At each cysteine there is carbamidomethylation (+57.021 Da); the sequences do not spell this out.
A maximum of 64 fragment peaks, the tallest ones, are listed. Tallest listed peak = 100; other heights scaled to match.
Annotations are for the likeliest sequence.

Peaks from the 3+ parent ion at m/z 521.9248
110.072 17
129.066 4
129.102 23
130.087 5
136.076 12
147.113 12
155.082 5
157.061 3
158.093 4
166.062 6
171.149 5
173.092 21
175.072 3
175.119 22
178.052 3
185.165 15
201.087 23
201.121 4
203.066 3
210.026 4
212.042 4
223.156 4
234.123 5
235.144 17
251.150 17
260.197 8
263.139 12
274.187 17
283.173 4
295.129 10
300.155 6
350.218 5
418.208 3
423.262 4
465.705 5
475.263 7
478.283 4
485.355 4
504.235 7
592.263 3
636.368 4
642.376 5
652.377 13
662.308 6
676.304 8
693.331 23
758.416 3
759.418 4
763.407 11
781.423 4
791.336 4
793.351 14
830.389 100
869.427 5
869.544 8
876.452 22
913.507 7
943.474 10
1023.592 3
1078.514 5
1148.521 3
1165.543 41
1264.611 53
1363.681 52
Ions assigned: y(1) +R (175.119), y(7) (876.452), y(9) +SD (1078.514), y(10) +S (1165.543), y(11) +V (1264.611), y(12) +V (1363.681), b(2) +AE (201.087), b(3) +V (300.155), y(1)-NH3 (158.093), y(10)-NH3 (1148.521), a(2) (173.092)
Suggested sequence: AEVVSSDERESSLR 0.90
Modified residues: none
Formula: C62H106N20O27
Error: -0.7 ppm
Explained intensity: 34%
Cleavages seen: 6 of 13
Protein: Pentafunctional AROM polypeptide (ARO1, P08566)
Position in protein: 259-272
Protein's organism: Saccharomyces cerevisiae

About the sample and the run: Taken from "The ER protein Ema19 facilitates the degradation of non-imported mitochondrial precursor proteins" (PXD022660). Organisms in this study: Chlamydomonas reinhardtii and Saccharomyces cerevisiae. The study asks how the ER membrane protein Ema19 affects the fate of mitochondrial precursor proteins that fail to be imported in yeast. Sample details: material: cell lysate; medium: full medium with 2% glucose; extract: GFP-Trap co-immunoprecipitation, on-bead tryptic digest. Enzymatic digestion was performed using trypsin. For these measurements the instrument was Q Exactive HF. Processing: isotope clusters collapsed and converted to charge 1; other peaks left as measured.